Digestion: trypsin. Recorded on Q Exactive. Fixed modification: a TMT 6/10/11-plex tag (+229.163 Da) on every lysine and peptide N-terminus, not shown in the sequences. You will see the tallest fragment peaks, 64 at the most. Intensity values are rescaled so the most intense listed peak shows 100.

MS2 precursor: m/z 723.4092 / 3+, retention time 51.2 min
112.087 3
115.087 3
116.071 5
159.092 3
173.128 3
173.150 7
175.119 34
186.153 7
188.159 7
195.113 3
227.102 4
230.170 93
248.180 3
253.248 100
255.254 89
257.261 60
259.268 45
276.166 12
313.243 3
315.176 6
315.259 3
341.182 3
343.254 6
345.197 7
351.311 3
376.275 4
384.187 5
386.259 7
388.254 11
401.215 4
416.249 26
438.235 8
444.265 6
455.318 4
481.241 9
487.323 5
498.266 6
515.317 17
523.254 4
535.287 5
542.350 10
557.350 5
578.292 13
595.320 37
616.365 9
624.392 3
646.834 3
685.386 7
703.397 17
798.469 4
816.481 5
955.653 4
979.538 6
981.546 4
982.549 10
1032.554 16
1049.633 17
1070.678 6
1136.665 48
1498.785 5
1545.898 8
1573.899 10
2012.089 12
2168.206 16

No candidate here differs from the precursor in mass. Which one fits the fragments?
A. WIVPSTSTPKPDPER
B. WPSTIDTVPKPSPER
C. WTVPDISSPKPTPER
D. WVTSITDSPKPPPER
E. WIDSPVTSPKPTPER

D - WVTSITDSPKPPPER. The number of matched b and y ions is 3 for A, 3 for B, 4 for C, 13 for D and 3 for E.

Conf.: 99%
Annotation:
mz,ion
112.087,immonium R-NH3
159.092,immonium W
175.119,y1+
230.170,whole tag
384.187,y3-NH3+
388.254,a1+
401.215,y3+
416.249,b1+
481.241,y4-NH3+
487.323,a2+
498.266,y4+
515.317,b2+
542.350,internal SPK
578.292,y5-NH3+
595.320,y5+
616.365,b3+
685.386,b4-H2O+
703.397,b4+
798.469,b5-H2O+
816.481,b5+
1032.554,b7+
1049.633,y7+
1136.665,y8+
1545.898,a10+
1573.899,b10+
2168.206,precursor+